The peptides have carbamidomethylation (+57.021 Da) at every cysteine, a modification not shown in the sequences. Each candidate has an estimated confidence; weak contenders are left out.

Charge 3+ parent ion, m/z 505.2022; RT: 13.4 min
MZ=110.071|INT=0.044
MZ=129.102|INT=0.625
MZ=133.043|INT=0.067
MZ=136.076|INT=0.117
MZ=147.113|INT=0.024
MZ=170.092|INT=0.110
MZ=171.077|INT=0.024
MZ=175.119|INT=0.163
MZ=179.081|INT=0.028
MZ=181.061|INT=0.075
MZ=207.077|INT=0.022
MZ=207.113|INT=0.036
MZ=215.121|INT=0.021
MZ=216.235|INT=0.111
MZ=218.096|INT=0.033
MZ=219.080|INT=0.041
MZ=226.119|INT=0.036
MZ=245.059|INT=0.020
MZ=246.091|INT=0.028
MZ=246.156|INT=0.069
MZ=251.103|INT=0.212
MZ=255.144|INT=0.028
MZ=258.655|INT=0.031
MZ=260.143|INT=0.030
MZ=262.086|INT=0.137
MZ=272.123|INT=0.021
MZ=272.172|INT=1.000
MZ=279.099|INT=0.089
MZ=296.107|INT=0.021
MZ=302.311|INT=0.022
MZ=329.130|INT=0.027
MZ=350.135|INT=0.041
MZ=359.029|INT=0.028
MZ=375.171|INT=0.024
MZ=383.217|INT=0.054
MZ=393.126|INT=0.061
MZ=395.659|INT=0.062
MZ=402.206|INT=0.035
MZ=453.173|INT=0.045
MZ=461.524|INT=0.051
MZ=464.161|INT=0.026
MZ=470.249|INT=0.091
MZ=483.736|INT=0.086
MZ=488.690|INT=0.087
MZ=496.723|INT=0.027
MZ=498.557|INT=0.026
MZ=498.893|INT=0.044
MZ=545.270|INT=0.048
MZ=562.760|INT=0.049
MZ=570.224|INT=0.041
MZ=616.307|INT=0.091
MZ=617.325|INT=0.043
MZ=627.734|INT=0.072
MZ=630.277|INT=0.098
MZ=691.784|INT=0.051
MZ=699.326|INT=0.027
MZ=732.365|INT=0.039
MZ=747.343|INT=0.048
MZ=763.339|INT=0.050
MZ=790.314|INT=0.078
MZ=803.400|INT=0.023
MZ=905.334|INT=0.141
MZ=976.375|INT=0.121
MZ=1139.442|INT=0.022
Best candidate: MKDYADCCSHAR (high)
Mods: only the fixed ones
Monoisotopic mass: 1512.5908 Da
Source protein: peptidylprolyl isomerase (QR46_4309, A0A132NNP9)
Location: 233-244
Organism: Giardia duodenalis
Observed mass: 1512.585 Da
Stretches of unproven order: none
Fragment annotation:
MZ=110.071|INT=0.044 imm. H
MZ=129.102|INT=0.625 none
MZ=133.043|INT=0.067 imm. C(cam)
MZ=136.076|INT=0.117 imm. Y
MZ=147.113|INT=0.024 none
MZ=170.092|INT=0.110 none
MZ=171.077|INT=0.024 none
MZ=175.119|INT=0.163 y1+
MZ=179.081|INT=0.028 b3-H2O++
MZ=181.061|INT=0.075 none
MZ=207.077|INT=0.022 none
MZ=207.113|INT=0.036 none
MZ=215.121|INT=0.021 none
MZ=216.235|INT=0.111 none
MZ=218.096|INT=0.033 none
MZ=219.080|INT=0.041 none
MZ=226.119|INT=0.036 none
MZ=245.059|INT=0.020 none
MZ=246.091|INT=0.028 none
MZ=246.156|INT=0.069 y2+
MZ=251.103|INT=0.212 none
MZ=255.144|INT=0.028 none
MZ=258.655|INT=0.031 none
MZ=260.143|INT=0.030 b2+
MZ=262.086|INT=0.137 none
MZ=272.123|INT=0.021 none
MZ=272.172|INT=1.000 none
MZ=279.099|INT=0.089 none
MZ=296.107|INT=0.021 none
MZ=302.311|INT=0.022 none
MZ=329.130|INT=0.027 none
MZ=350.135|INT=0.041 int DYA
MZ=359.029|INT=0.028 none
MZ=375.171|INT=0.024 b3+
MZ=383.217|INT=0.054 y3+
MZ=393.126|INT=0.061 none
MZ=395.659|INT=0.062 y6++
MZ=402.206|INT=0.035 none
MZ=453.173|INT=0.045 y7++
MZ=461.524|INT=0.051 y11+++
MZ=464.161|INT=0.026 none
MZ=470.249|INT=0.091 y4+
MZ=483.736|INT=0.086 none
MZ=488.690|INT=0.087 y8++
MZ=496.723|INT=0.027 none
MZ=498.557|INT=0.026 none
MZ=498.893|INT=0.044 none
MZ=545.270|INT=0.048 none
MZ=562.760|INT=0.049 none
MZ=570.224|INT=0.041 y9++
MZ=616.307|INT=0.091 none
MZ=617.325|INT=0.043 none
MZ=627.734|INT=0.072 y10++
MZ=630.277|INT=0.098 y5+
MZ=691.784|INT=0.051 y11++
MZ=699.326|INT=0.027 none
MZ=732.365|INT=0.039 none
MZ=747.343|INT=0.048 none
MZ=763.339|INT=0.050 none
MZ=790.314|INT=0.078 y6+
MZ=803.400|INT=0.023 none
MZ=905.334|INT=0.141 y7+
MZ=976.375|INT=0.121 y8+
MZ=1139.442|INT=0.022 y9+
Likely interfering peptide: NM[Oxidation]MAASDPR [z=2] - b2+ (262.086) | y2+ (272.172) | b3+ (393.126) | b4+ (464.161) | y5+ (545.270) | y6+ (616.307) | y7+ (747.343)

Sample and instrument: The specimen is from Giardia duodenalis assemblage B. The study tests how stable transfection with a plasmid expressing a foreign gene (E. coli glucuronidase A, GusA, with a puromycin resistance marker) changes the whole proteome of Giardia lamblia WBC6 trophozoites. Untransfected and GusA-transfected trophozoites were compared by label-free shotgun proteomics with three biological replicates each and three repeat injections. Trophozoite pellets lysed in 8 M urea, reduced, alkylated, acetone precipitated, trypsin digested; 500 ng injected in triplicate on EASY-nLC 1000 C18 60 min gradient, Q Exactive HF, top-15 data-dependent acquisition. Sample details: strain: WBC6; material: trophozoites; genotype: wild type (untransfected); medium: modified TYI-S-33. Cleavage enzyme: trypsin. The instrument was Q Exactive HF, and the fragmentation method was HCD.